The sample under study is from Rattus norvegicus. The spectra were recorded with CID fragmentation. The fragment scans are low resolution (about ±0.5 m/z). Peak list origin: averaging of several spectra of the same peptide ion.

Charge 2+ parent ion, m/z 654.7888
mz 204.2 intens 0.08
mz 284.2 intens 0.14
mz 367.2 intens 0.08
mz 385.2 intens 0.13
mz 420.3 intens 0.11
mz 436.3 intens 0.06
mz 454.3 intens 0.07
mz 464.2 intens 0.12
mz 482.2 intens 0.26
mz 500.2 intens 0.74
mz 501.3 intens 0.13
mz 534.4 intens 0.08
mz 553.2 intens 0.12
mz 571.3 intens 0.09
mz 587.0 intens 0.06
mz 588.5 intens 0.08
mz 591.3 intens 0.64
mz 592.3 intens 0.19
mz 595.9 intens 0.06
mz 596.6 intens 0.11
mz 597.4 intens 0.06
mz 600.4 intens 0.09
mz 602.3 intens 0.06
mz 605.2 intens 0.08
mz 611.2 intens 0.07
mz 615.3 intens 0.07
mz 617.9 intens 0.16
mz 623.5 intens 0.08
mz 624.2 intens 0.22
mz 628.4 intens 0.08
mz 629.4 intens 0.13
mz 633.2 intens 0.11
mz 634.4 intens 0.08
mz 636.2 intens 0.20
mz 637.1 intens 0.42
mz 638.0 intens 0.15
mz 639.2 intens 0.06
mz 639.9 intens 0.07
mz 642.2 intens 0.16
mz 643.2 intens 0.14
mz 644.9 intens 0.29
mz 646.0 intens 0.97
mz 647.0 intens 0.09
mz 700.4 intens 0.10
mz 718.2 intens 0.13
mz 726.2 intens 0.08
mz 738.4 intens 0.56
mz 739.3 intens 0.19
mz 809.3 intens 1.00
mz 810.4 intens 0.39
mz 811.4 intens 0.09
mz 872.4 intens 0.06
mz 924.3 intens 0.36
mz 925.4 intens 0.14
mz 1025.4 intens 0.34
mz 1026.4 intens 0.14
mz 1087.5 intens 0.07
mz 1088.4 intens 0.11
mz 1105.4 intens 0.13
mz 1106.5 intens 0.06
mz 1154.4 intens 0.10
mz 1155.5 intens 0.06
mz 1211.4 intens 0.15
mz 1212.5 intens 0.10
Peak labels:
| m/z | ion |
|---|---|
| 204.2 | y(2) |
| 284.2 | b(3) |
| 367.2 | b(4)-H2O |
| 385.2 | b(4) |
| 420.3 | y(4) |
| 482.2 | b(5)-H2O |
| 500.2 | b(5) |
| 501.3 | b(5) isotope |
| 534.4 | y(5) |
| 553.2 | b(6)-H2O |
| 571.3 | b(6) |
| 591.3 | y(6) |
| 592.3 | y(6) isotope |
| 646.0 | prec-H2O++ |
| 718.2 | b(7) |
| 738.4 | y(7) |
| 739.3 | y(7) isotope |
| 809.3 | y(8) |
| 810.4 | y(8) isotope |
| 872.4 | b(9)-NH3 |
| 924.3 | y(9) |
| 925.4 | y(9) isotope |
| 1025.4 | y(10) |
| 1026.4 | y(10) isotope |
| 1087.5 | b(11)-H2O |
| 1088.4 | b(11)-NH3 |
| 1105.4 | b(11) |
| 1106.5 | b(11) isotope |
| 1154.4 | y(11) |
| 1155.5 | y(11) isotope |
| 1211.4 | y(12) |
| 1212.5 | y(12) isotope |
ID: PGETDAFGNSEGK, probability 99%
Matched intensity: 68%
Source protein: Glutaminase kidney isoform, mitochondrial (Gls, P13264)
Protein positions: 114-126
Taxon: Rattus norvegicus
Order not fixed by the main ion series: S10-E11, G12-K13